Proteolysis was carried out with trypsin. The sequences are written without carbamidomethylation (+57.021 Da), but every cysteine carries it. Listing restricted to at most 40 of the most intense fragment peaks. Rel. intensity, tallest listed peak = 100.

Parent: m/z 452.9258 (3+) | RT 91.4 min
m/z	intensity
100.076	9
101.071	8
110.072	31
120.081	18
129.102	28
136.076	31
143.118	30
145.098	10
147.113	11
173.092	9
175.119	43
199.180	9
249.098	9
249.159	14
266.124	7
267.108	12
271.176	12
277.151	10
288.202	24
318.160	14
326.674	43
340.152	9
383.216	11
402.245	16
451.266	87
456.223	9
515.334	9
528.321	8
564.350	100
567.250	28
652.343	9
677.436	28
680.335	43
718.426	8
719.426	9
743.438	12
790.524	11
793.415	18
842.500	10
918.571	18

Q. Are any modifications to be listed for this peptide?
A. No, nothing to report.

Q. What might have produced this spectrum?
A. ATEHQLLIYLR - firm

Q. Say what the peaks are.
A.
- 101.071: imm(Q)
- 110.072: imm(H)
- 136.076: imm(Y)
- 145.098: a2
- 173.092: b2
- 175.119: y1
- 249.098: EH-18 internal
- 266.124: HQ internal
- 267.108: EH internal
- 271.176: y2-17
- 288.202: y2
- 451.266: y3
- 528.321: y8(2+)
- 564.350: y4
- 567.250: b5
- 652.343: a6
- 677.436: y5
- 680.335: b6
- 790.524: y6
- 793.415: b7
- 918.571: y7

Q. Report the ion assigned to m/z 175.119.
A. At m/z 175.119 the ion is y1, which denotes the last residue (R), charge 1+.

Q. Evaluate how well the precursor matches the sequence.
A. The m/z calculates to 452.9260, so the error is -0.4 ppm.

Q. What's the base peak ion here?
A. The peak at m/z 564.350 is y4: the last 4 residues (IYLR), charge 1+.